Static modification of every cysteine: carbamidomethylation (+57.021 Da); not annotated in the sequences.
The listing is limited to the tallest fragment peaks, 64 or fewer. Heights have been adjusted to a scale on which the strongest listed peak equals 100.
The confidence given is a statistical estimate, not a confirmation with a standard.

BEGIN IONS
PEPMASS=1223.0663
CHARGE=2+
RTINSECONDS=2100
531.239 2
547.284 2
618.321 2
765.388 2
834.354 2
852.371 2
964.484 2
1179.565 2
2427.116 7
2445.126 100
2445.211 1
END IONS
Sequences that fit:
#1 GTGTDVSAYNAQTGSAAQFAGDLSR (probable, 90%)
Modifications: none; Molecular formula: C101H157N31O40; Theoretical neutral mass: 2444.1204 Da; Error: -1.0 ppm; Intensity explained: 93%; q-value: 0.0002; From protein: Stalk cross-band protein StpC (stpC, A0A0H3CAU4); Species: Caulobacter vibrioides; Measured neutral mass: 2444.118 Da
Fragment assignments: y5 at 547.284, y6 at 618.321, y7 at 765.388, y9 at 964.484, y12 at 1179.565, b6 at 531.239, b9 at 852.371, b9-18 at 834.354, prec at 2445.126

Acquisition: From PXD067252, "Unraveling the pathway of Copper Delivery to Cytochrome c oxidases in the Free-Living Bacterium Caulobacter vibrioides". Species of origin: Caulobacter vibrioides NA1000. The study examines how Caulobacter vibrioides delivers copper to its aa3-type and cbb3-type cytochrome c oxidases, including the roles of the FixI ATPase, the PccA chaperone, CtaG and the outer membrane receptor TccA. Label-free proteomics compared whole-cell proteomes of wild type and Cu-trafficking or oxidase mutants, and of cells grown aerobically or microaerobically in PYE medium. Conditions of this sample: strain: NA1000; material: whole cells. Digestion was done with trypsin. What were the spectra measured on? timsTOF Pro.